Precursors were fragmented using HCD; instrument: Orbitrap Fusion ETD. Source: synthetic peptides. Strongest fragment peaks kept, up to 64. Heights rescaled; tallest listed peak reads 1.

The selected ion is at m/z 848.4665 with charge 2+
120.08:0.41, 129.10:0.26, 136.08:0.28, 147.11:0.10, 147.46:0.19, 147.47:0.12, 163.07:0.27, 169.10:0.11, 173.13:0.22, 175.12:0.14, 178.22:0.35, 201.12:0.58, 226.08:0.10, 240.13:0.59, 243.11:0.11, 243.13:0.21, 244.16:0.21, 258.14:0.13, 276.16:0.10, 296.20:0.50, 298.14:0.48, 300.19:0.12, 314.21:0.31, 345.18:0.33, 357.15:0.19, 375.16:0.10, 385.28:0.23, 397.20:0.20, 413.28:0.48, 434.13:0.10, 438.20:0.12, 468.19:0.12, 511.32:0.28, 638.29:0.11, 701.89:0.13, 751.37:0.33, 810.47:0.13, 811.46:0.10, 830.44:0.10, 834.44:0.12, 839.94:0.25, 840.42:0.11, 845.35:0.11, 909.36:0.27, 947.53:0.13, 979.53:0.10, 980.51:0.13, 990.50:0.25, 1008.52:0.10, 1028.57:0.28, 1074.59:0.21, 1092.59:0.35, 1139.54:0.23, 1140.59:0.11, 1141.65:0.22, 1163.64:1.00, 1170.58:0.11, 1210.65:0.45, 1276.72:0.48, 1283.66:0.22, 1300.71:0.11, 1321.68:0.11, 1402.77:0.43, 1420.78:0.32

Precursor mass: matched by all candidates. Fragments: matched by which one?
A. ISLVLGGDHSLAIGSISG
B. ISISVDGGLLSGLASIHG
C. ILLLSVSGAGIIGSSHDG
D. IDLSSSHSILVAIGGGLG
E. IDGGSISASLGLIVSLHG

Result: A, ISLVLGGDHSLAIGSISG. How many b and y ions does each candidate match? 12 for A, 2 for B, 0 for C, 0 for D and 0 for E.

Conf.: firm, 99%
Explained peaks:
- y2, 163.07
- y3, 276.16
- y13, 1170.58
- y14, 1283.66
- b2, 201.12
- b3, 314.21
- b4, 413.28
- b10, 979.53
- b11, 1092.59
- b12, 1163.64
- b13, 1276.72
- b15, 1420.78
- y3-H2O, 258.14
- y4-H2O, 345.18
- b3-H2O, 296.20
- b11-H2O, 1074.59
- b15-H2O, 1402.77
- b15-H2O 2+, 701.89
- a2, 173.13
- a4, 385.28
- internal-SLV, 300.19